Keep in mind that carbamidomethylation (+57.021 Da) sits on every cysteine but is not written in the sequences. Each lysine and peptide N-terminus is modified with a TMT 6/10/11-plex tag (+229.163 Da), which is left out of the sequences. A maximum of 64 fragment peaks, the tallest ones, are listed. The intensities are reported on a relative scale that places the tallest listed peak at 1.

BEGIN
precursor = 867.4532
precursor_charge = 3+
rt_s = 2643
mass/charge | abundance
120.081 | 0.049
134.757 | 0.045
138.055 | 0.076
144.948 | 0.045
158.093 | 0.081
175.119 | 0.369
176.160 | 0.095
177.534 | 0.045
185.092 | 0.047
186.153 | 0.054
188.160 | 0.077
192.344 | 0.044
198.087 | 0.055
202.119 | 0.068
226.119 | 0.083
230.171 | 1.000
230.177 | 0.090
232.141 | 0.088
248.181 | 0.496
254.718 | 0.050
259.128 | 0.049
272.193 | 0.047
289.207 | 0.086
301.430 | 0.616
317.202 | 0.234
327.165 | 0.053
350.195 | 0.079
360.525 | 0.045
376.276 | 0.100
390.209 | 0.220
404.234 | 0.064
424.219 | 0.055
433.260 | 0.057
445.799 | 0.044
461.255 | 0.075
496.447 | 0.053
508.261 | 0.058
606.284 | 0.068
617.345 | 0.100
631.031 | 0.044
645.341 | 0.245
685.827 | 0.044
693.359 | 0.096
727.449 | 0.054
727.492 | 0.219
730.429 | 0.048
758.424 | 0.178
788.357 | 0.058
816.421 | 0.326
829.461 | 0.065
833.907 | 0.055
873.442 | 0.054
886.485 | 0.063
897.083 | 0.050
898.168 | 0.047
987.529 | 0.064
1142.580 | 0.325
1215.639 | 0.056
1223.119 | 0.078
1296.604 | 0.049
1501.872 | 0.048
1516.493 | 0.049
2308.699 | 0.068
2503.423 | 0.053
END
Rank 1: SSGPSLAGTVESRPQTPLSEASGR (secure)
Formula: C105[13C]4H183N32[15N]O40
Backbone bonds with an ion: 15 of 23
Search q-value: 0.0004
Source protein: Striated muscle-specific serine/threonine-protein kinase (Speg, Q62407)
Residues: 364-387
Taxon: Mus musculus
Neutral mass: 2599.338 Da
Explained peaks: y1 +R 175.12, y2 +G 232.14, y4 +AS 390.21, y6 +SE 606.28, y8 +PL 816.42, y11 +PQT 1142.58, y13^2+ +SR 693.36, b1 +S 317.20, b2 +S 404.23, b3 +G 461.26, b5 +PS 645.34, b6 +L 758.42, b7 +A 829.46, b8 +G 886.49, b9 +T 987.53, b11 +VE 1215.64, y1-NH3 158.09, a1 289.21, a3 433.26, a5 617.35, a6 730.43, int(PQT) 327.17, int(PQTP) 424.22, cleaved tag 230.17

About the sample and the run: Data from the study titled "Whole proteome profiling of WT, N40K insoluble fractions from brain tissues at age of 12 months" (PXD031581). The sample analysed here came from Mus musculus. Sample details: run type: fraction series; material: hippocampus; time: 12 months of age; extract: RIPA-insoluble fraction (8 M urea, 2% SDS); tmt mix: wild type and N40K transgenic; fraction: 34. The protease here was trypsin. Fragmentation: HCD; instrument: Q Exactive HF.